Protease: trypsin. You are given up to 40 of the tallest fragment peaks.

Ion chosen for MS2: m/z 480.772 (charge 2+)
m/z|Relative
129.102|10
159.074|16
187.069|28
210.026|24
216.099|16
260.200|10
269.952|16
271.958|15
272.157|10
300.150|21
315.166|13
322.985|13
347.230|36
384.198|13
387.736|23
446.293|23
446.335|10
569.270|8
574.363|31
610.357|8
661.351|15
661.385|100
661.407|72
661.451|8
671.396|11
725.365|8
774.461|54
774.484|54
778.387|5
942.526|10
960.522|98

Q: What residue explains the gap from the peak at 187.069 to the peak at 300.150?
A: Gap: 113.081 | Match: leucine or isoleucine (L/I) | Residue mass: 113.084

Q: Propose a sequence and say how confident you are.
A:
* DALSQVSLK (0.99)

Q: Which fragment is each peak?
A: 260.200 (y2), 347.230 (y3), 446.293 (y4), 574.363 (y5), 661.385 (y6), 774.461 (y7), 387.736 (y7²⁺), 187.069 (b2), 300.150 (b3), 129.102 (y1-H2O), 159.074 (a2), 272.157 (a3), 960.522 (p)

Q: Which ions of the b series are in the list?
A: b2 and b3.

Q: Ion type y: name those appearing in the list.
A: y2, y3, y4, y5, y6 and y7.

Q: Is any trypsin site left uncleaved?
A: No, none.

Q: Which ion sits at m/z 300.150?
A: m/z 300.150 is labelled b3, which refers to the first 3 residues (DAL), charge 1+.